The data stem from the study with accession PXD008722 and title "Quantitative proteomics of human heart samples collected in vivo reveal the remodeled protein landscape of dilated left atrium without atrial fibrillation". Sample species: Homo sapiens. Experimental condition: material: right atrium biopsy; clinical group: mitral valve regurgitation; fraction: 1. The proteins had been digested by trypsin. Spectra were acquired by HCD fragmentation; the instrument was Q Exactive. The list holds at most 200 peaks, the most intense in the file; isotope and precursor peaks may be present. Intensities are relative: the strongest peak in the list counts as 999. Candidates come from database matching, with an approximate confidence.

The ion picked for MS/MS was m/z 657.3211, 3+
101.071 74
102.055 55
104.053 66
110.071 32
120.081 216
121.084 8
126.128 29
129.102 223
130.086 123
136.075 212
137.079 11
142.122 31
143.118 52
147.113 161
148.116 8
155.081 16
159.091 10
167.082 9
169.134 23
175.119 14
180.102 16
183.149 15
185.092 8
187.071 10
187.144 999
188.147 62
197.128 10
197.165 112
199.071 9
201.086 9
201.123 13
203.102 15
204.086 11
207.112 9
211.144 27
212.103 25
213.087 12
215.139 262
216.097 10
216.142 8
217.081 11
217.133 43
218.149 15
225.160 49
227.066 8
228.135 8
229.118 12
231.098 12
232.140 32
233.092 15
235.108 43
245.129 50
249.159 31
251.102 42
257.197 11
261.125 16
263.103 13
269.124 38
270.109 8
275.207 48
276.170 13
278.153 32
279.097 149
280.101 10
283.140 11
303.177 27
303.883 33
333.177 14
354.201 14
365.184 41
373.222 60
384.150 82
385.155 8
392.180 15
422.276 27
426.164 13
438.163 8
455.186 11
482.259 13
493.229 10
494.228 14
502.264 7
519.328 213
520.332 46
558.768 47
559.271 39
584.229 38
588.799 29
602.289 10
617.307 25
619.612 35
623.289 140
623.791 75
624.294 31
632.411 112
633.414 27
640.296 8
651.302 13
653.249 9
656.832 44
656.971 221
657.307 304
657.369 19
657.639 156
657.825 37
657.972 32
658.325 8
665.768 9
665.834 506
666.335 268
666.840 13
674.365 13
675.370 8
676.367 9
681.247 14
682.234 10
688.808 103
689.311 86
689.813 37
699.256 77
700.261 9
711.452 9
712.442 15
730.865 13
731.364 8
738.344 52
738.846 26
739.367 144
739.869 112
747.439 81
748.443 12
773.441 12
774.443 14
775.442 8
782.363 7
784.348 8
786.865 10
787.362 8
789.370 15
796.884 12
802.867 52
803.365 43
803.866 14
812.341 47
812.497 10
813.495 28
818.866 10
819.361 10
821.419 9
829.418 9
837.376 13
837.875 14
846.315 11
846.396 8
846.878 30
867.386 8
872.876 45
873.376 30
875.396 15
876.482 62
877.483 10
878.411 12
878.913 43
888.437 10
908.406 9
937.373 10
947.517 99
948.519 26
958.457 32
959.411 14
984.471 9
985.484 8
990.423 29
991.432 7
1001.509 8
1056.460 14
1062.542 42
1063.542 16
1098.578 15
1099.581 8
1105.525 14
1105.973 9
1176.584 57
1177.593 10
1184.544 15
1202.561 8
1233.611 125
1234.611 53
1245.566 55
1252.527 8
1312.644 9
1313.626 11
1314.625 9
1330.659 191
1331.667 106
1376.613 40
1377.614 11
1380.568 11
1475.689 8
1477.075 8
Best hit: TLYDFPGNDAEDLPFKK
Assignment confidence: secure, 99%
Modifications: none
Precursor mass error: -2.8 ppm
Intensity explained: 61%
Cleavages seen: 15 of 16
Protein: Crk-like protein (CRKL, P46109)
Protein positions: 130-146
Organism: Homo sapiens
Measured neutral mass: 1968.941 Da
Order not shown by the fragments: T1-L2
What each peak is:
- imm(E), 102.055
- imm(F), 120.081
- imm(F) isotope, 121.084
- y1-H2O, 129.102
- y1-NH3, 130.086
- imm(Y), 136.075
- imm(Y) isotope, 137.079
- y1, 147.113
- y1 isotope, 148.116
- int. PG, 155.081
- int. LP-CO, 183.149
- int. DA, 187.071
- a2, 187.144
- a2 isotope, 188.147
- b2-H2O, 197.128
- int. AE, 201.086
- int. DL-CO, 201.123
- int. LP, 211.144
- b2, 215.139
- b2 isotope, 216.142
- int. FP-CO, 217.133
- int. DL, 229.118
- int. DF-CO, 235.108
- int. FP, 245.129
- int. YD-CO, 251.102
- y2-H2O, 257.197
- int. DF, 263.103
- int. PGN, 269.124
- y2, 275.207
- int. FK, 276.170
- int. YD, 279.097
- int. YD isotope, 280.101
- int. PFK, 373.222
- int. PGND, 384.150
- int. PGND isotope, 385.155
- int. LYD, 392.180
- y3, 422.276
- int. YDF, 426.164
- int. PGNDA, 455.186
- b4, 493.229
- y4, 519.328
- y4 isotope, 520.332
- int. PGNDAE, 584.229
- y10++, 588.799
- y11++, 617.307
- y5, 632.411
- y5 isotope, 633.414
- b5, 640.296
- y12++, 665.834
- y12++ isotope, 666.335
- y12++ 2nd isotope, 666.840
- y13++, 739.367
- y13++ isotope, 739.869
- y6, 747.439
- y6 isotope, 748.443
- y14++, 796.884
- y7, 876.482
- y7 isotope, 877.483
- y15++, 878.411
- b8, 908.406
- y8, 947.517
- y8 isotope, 948.519
- precursor++, 985.484
- y9, 1062.542
- y9 isotope, 1063.542
- y10, 1176.584
- y10 isotope, 1177.593
- y11, 1233.611
- y11 isotope, 1234.611
- y12-H2O, 1312.644
- y12-NH3, 1313.626
- y12-NH3 isotope, 1314.625
- y12, 1330.659
- y12 isotope, 1331.667